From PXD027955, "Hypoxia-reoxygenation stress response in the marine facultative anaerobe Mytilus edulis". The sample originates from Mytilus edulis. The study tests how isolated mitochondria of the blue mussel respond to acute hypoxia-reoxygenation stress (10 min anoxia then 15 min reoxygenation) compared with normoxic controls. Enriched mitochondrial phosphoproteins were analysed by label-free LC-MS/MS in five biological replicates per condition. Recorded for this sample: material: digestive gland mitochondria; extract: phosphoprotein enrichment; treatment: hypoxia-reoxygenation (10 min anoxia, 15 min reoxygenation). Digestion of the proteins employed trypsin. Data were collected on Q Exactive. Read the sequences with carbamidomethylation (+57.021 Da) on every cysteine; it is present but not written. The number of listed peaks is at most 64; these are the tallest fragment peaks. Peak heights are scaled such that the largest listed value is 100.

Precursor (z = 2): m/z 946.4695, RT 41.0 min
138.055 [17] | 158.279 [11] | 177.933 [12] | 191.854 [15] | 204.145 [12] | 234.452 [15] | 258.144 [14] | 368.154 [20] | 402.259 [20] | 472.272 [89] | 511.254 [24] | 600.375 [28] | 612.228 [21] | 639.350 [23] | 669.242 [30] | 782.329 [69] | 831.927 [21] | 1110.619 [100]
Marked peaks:
258.144  y2-H2O+
368.154  b3+
472.272  y4+
600.375  y5+
612.228  b5+
669.242  b6+
782.329  b7+
1110.619  y10+
Rank 1: TEHDEGLPAENVKPVEK
Confidence: fairly high, 90%
PTMs: none
Precursor error: -4.2 ppm
Explained intensity: 68%
Cleavages seen: 6 of 16
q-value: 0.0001
Protein: Carnitine O-acetyltransferase (MEDL_67264, A0A8S3VE65)
Taxon: Mytilus edulis
Stretches of unproven order: T1-H3, D4-E5, P8-V12, P14-K17